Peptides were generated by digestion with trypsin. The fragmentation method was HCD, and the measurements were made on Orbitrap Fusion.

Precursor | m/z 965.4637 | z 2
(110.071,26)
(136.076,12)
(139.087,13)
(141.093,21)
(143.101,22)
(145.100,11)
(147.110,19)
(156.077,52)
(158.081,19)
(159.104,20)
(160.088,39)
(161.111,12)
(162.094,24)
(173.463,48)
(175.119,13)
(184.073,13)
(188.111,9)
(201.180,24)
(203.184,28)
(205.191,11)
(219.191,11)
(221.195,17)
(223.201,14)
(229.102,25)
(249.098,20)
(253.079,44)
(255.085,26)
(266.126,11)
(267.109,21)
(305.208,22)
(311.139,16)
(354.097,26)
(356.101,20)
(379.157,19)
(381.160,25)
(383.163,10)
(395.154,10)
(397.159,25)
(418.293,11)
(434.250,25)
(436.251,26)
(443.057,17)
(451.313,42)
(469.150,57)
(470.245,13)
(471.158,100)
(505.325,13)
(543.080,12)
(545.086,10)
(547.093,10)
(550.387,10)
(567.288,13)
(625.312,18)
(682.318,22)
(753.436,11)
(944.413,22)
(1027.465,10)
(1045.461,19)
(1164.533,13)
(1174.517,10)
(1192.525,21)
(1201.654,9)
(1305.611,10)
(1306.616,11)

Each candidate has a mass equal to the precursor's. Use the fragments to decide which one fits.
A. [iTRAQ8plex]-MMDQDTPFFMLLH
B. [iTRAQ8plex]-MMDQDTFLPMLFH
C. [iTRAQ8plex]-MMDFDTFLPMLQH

Option C: [iTRAQ8plex]-MMDFDTFLPMLQH. The matched b and y ions number 4 for A, 4 for B and 9 for C.

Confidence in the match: 99%
Assigned peaks:
mz,ion
156.077,y1
110.071,immonium H
436.251,b1
682.318,b3
944.413,b5
1192.525,b7
267.109,y2-17
1045.461,b6
625.312,y5
1164.533,a7
567.288,b2
470.245,internal-PMLQ
1306.616,b8+i
266.126,y2-18
1305.611,b8
1174.517,b7-18